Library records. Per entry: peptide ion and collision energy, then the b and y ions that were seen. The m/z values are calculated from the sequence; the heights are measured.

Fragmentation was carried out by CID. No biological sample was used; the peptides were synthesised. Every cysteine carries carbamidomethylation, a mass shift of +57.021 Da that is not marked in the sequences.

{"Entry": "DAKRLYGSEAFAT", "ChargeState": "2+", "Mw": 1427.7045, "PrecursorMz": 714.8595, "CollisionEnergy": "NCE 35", "peakList": [[315.166,3,"b3"],[338.171,10,"y3"],[374.211,3,"b6 2+"],[402.722,6,"b7 2+"],[409.208,13,"y4"],[446.238,15,"b8 2+"],[471.267,35,"b4"],[510.759,40,"b9 2+"],[538.251,31,"y5"],[546.278,131,"b10 2+"],[584.352,96,"b5"],[619.812,524,"b11 2+"],[621.828,56,"y11 2+"],[625.283,13,"y6"],[655.330,999,"b12 2+"],[657.346,235,"y12 2+"],[682.304,32,"y7"],[747.415,169,"b6"],[804.436,62,"b7"],[845.368,27,"y8"],[891.468,38,"b8"],[958.452,11,"y9"],[1020.511,111,"b9"],[1091.548,166,"b10"],[1114.553,29,"y10"],[1238.616,54,"b11"],[1242.648,3,"y11"],[1309.654,9,"b12"]]}

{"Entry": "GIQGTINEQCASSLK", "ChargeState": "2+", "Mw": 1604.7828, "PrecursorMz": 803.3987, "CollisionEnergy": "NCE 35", "peakList": [[260.197,18,"y2"],[299.171,63,"b3"],[347.229,101,"y3"],[356.193,29,"b4"],[397.197,5,"y7 2+"],[434.261,163,"y4"],[457.241,67,"b5"],[505.298,94,"y5"],[518.740,5,"y9 2+"],[570.325,100,"b6"],[575.282,39,"y10 2+"],[654.317,21,"y12 2+"],[665.329,219,"y6"],[684.367,43,"b7"],[718.346,989,"y13 2+"],[774.888,28,"y14 2+"],[793.387,295,"y7"],[813.410,34,"b8"],[922.430,263,"y8"],[941.469,72,"b9"],[1036.473,999,"y9"],[1101.499,56,"b10"],[1149.557,370,"y10"],[1172.536,97,"b11"],[1250.604,141,"y11"],[1259.568,93,"b12"],[1307.626,416,"y12"],[1346.600,24,"b13"],[1435.685,18,"y13"],[1459.685,75,"b14"]]}

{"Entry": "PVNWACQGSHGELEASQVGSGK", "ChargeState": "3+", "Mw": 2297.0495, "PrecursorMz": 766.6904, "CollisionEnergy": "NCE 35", "peakList": [[224.132,2,"y5 2+"],[288.161,2,"y6 2+"],[291.166,22,"y3"],[311.171,78,"b3"],[348.188,31,"y4"],[367.196,5,"y8 2+"],[431.717,7,"y9 2+"],[447.256,31,"y5"],[488.259,8,"y10 2+"],[497.251,36,"b4"],[552.780,17,"y11 2+"],[568.288,34,"b5"],[569.248,28,"b10 2+"],[575.315,33,"y6"],[581.291,12,"y12 2+"],[649.820,36,"y13 2+"],[662.280,147,"b12 2+"],[662.347,147,"y7"],[693.336,65,"y14 2+"],[718.822,63,"b13 2+"],[733.384,121,"y8"],[783.344,63,"b14 2+"],[818.862,63,"b15 2+"],[856.377,36,"b7"],[862.378,111,"b16 2+"],[862.427,111,"y9"],[865.892,195,"y17 2+"],[901.410,325,"y18 2+"],[926.408,44,"b17 2+"],[975.511,78,"y10"],[975.942,78,"b18 2+"],[994.450,308,"y19 2+"],[1000.431,8,"b9"],[1004.453,49,"b19 2+"],[1051.471,999,"y20 2+"],[1076.479,27,"b21 2+"],[1101.006,92,"y21 2+"],[1104.553,15,"y11"],[1137.489,4,"b10"],[1161.575,54,"y12"],[1194.511,5,"b11"],[1298.634,8,"y13"],[1323.553,6,"b12"],[1385.666,8,"y14"],[1436.638,9,"b13"],[1442.687,6,"y15"],[1565.680,1,"b14"],[1570.746,2,"y16"],[1730.776,1,"y17"],[1801.813,1,"y18"]]}

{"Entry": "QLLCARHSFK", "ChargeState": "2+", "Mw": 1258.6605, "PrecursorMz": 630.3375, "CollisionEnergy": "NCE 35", "peakList": [[242.150,70,"b2"],[294.181,109,"y2"],[355.234,79,"b3"],[373.209,60,"y6 2+"],[381.213,116,"y3"],[440.235,58,"b7 2+"],[509.766,267,"y8 2+"],[515.265,99,"b4"],[518.272,101,"y4"],[557.285,999,"b9 2+"],[566.308,495,"y9 2+"],[586.302,338,"b5"],[674.373,85,"y5"],[742.403,164,"b6"],[745.410,129,"y6"],[879.462,149,"b7"],[905.441,230,"y7"],[966.494,121,"b8"],[1018.525,195,"y8"],[1113.562,160,"b9"],[1131.609,69,"y9"]]}

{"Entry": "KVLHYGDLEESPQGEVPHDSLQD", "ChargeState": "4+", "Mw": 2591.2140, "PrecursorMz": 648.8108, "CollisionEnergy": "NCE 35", "peakList": [[228.171,10,"b2"],[262.103,95,"y2"],[271.813,8,"b7 3+"],[321.192,5,"b5 2+"],[341.255,16,"b3"],[352.522,10,"b9 3+"],[375.187,20,"y3"],[395.536,13,"b10 3+"],[406.183,50,"y7 2+"],[407.216,37,"b7 2+"],[424.547,11,"b11 3+"],[455.717,69,"y8 2+"],[456.898,35,"b12 3+"],[462.219,49,"y4"],[463.758,48,"b8 2+"],[478.314,22,"b4"],[499.584,188,"b13 3+"],[518.591,191,"b14 3+"],[520.238,45,"y9 2+"],[528.280,66,"b9 2+"],[548.749,84,"y10 2+"],[561.606,265,"b15 3+"],[592.801,193,"b10 2+"],[636.317,688,"b11 2+"],[661.305,127,"y12 2+"],[672.666,20,"b18 3+"],[684.843,41,"b12 2+"],[698.398,14,"b6"],[704.821,26,"y13 2+"],[714.305,19,"y6"],[740.019,511,"b20 3+"],[748.873,486,"b13 2+"],[751.329,18,"y20 3+"],[769.342,103,"y14 2+"],[811.358,713,"y7"],[813.425,107,"b7"],[820.399,50,"b22 3+"],[833.863,71,"y15 2+"],[841.905,999,"b15 2+"],[890.405,25,"y16 2+"],[891.439,262,"b16 2+"],[910.427,132,"y8"],[926.509,9,"b8"],[976.429,10,"y18 2+"],[1008.495,8,"b18 2+"],[1039.469,20,"y9"],[1055.552,21,"b9"],[1096.491,61,"y10"],[1109.524,17,"b20 2+"],[1126.491,11,"y20 2+"],[1166.066,43,"b21 2+"],[1184.595,11,"b10"],[1224.549,1,"y11"],[1271.627,21,"b11"],[1321.602,1,"y12"]]}

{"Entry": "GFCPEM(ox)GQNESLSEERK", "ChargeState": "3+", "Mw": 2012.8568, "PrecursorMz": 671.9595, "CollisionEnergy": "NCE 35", "peakList": [[205.097,6,"b2"],[216.632,1,"y3 2+"],[281.153,1,"y4 2+"],[303.214,4,"y2"],[324.669,1,"y5 2+"],[365.128,87,"b3"],[381.211,1,"y6 2+"],[424.727,2,"y7 2+"],[432.257,2,"y3"],[462.181,1,"b4"],[489.249,2,"y8 2+"],[546.270,3,"y9 2+"],[561.299,2,"y4"],[591.223,3,"b5"],[610.299,2,"y10 2+"],[638.810,22,"y11 2+"],[648.331,2,"y5"],[712.328,19,"y12 2+"],[738.259,3,"b6"],[761.415,3,"y6"],[776.849,11,"y13 2+"],[795.280,2,"b7"],[825.375,999,"y14 2+"],[848.447,1,"y7"],[905.391,188,"y15 2+"],[923.339,1,"b8"],[934.383,3,"b16 2+"],[977.490,1,"y8"],[978.925,1,"y16 2+"],[1037.381,1,"b9"],[1091.533,1,"y9"],[1166.424,1,"b10"],[1219.591,1,"y10"],[1253.456,1,"b11"],[1366.540,1,"b12"],[1423.648,1,"y12"],[1582.615,1,"b14"]]}

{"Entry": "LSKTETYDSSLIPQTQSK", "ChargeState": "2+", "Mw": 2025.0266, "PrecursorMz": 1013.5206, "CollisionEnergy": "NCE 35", "peakList": [[329.218,5,"b3"],[362.203,6,"y3"],[430.266,7,"b4"],[463.251,40,"y4"],[501.285,1,"y9 2+"],[513.243,1,"b9 2+"],[556.759,3,"b10 2+"],[559.309,12,"b5"],[591.310,7,"y5"],[602.314,2,"y11 2+"],[613.301,1,"b11 2+"],[660.356,15,"b6"],[669.843,3,"b12 2+"],[688.362,999,"y6"],[718.369,3,"b13 2+"],[734.370,2,"y13 2+"],[782.399,3,"b14 2+"],[798.891,1,"y14 2+"],[801.446,106,"y7"],[823.420,52,"b7"],[832.923,3,"b15 2+"],[849.415,4,"y15 2+"],[914.531,44,"y8"],[938.447,104,"b8"],[940.468,16,"b17 2+"],[956.979,7,"y17 2+"],[1001.563,36,"y9"],[1025.479,14,"b9"],[1088.595,122,"y10"],[1112.511,28,"b10"],[1203.622,79,"y11"],[1225.595,83,"b11"],[1338.679,669,"b12"],[1366.685,45,"y12"],[1435.731,6,"b13"],[1467.733,52,"y13"],[1563.790,17,"b14"],[1596.775,22,"y14"],[1664.838,8,"b15"],[1697.823,26,"y15"],[1792.896,8,"b16"],[1825.918,1,"y16"],[1879.928,4,"b17"]]}

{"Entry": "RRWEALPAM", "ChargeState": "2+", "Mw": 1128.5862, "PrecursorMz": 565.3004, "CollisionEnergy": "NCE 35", "peakList": [[221.095,106,"y2"],[313.210,158,"b2"],[314.669,514,"b4 2+"],[318.148,999,"y3"],[350.188,414,"b5 2+"],[406.730,829,"b6 2+"],[431.232,216,"y4"],[455.256,634,"b7 2+"],[487.250,50,"y8 2+"],[490.775,890,"b8 2+"],[502.269,95,"y5"],[628.331,192,"b4"],[631.312,56,"y6"],[699.369,195,"b5"],[812.453,395,"b6"],[817.391,86,"y7"],[909.505,16,"b7"],[973.492,59,"y8"],[980.542,165,"b8"]]}

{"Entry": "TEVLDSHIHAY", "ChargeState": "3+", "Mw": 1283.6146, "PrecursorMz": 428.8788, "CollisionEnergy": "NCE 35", "peakList": [[182.081,46,"y1"],[231.098,258,"b2"],[252.134,1,"y4 2+"],[253.118,31,"y2"],[320.664,3,"y5 2+"],[330.166,43,"b3"],[364.180,298,"y6 2+"],[390.177,12,"y3"],[391.688,9,"b7 2+"],[443.250,10,"b4"],[448.230,1,"b8 2+"],[478.235,241,"y8 2+"],[503.261,24,"y4"],[516.759,30,"b9 2+"],[527.769,999,"y9 2+"],[552.278,71,"b10 2+"],[558.277,49,"b5"],[592.291,82,"y10 2+"],[640.320,5,"y5"],[645.309,2,"b6"],[727.352,9,"y6"],[782.368,1,"b7"],[842.379,25,"y7"],[895.452,1,"b8"],[955.463,3,"y8"]]}

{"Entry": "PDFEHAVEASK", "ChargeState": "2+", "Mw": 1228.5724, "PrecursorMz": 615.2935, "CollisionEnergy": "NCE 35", "peakList": [[213.087,159,"b2"],[234.145,81,"y2"],[267.150,6,"y5 2+"],[305.182,210,"y3"],[313.632,1,"b5 2+"],[349.151,8,"b6 2+"],[360.155,140,"b3"],[371.198,173,"y7 2+"],[398.685,15,"b7 2+"],[434.225,205,"y4"],[463.206,20,"b8 2+"],[489.198,212,"b4"],[498.725,68,"b9 2+"],[509.254,999,"y9 2+"],[533.293,249,"y5"],[542.241,50,"b10 2+"],[566.767,377,"y10 2+"],[604.330,355,"y6"],[626.257,145,"b5"],[697.294,224,"b6"],[741.389,659,"y7"],[796.362,263,"b7"],[870.432,225,"y8"],[925.405,306,"b8"],[996.442,188,"b9"],[1017.500,383,"y9"],[1083.474,145,"b10"],[1132.527,71,"y10"]]}

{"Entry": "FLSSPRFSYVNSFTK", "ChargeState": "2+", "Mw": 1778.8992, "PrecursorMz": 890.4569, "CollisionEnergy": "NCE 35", "peakList": [[248.160,6,"y2"],[261.160,73,"b2"],[348.192,65,"b3"],[395.229,202,"y3"],[435.224,15,"b4"],[461.743,3,"b8 2+"],[473.237,15,"y8 2+"],[482.261,413,"y4"],[532.277,23,"b5"],[543.274,69,"b9 2+"],[592.809,37,"b10 2+"],[596.304,493,"y5"],[673.349,313,"y11 2+"],[688.378,147,"b6"],[693.346,151,"b12 2+"],[695.372,252,"y6"],[716.865,273,"y12 2+"],[760.381,596,"y13 2+"],[766.880,30,"b13 2+"],[816.923,157,"y14 2+"],[817.404,373,"b14 2+"],[835.446,133,"b7"],[858.436,350,"y7"],[922.478,173,"b8"],[945.468,105,"y8"],[1085.542,432,"b9"],[1092.536,172,"y9"],[1184.610,999,"b10"],[1248.637,8,"y10"],[1298.653,638,"b11"],[1345.690,178,"y11"],[1385.685,333,"b12"],[1432.722,85,"y12"],[1519.754,169,"y13"],[1532.753,865,"b13"],[1633.801,362,"b14"]]}

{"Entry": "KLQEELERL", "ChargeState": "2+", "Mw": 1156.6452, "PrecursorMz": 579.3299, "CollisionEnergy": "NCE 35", "peakList": [[242.186,137,"b2"],[250.147,3,"b4 2+"],[265.668,2,"y4 2+"],[288.203,188,"y2"],[330.190,2,"y5 2+"],[370.245,81,"b3"],[371.211,39,"b6 2+"],[417.246,167,"y3"],[458.740,21,"y7 2+"],[499.287,125,"b4"],[513.783,372,"b8 2+"],[515.282,32,"y8 2+"],[530.330,301,"y4"],[628.330,62,"b5"],[659.372,382,"y5"],[741.414,74,"b6"],[788.415,580,"y6"],[870.457,128,"b7"],[916.473,999,"y7"],[1026.558,5,"b8"],[1029.557,765,"y8"]]}